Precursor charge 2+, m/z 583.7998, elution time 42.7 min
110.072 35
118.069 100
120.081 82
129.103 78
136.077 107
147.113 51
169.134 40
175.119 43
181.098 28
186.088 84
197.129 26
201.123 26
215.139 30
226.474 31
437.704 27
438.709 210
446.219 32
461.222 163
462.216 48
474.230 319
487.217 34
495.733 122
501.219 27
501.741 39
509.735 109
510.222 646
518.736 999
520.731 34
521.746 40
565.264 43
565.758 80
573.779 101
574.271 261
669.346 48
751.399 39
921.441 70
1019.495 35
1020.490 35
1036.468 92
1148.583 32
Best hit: ANMVASLM[+15.9949]SVK
ID confidence: 85%
Modifications: oxidation on M8
Molecular formula: C48H87N13O16S2
Calculated monoisotopic mass: 1165.5835 Da
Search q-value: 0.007
Neutral mass: 1165.585 Da
Order taken from the database: A1-N2, M3-V4, A5-S6, L7-V10
Ion assignments:
b6 574.271
b2 186.088
y1-18 129.103
y1 147.113
b7-18 669.346
y7 751.399
b10 1020.490

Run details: Protein cleavage by trypsin. Ions fragmented via HCD.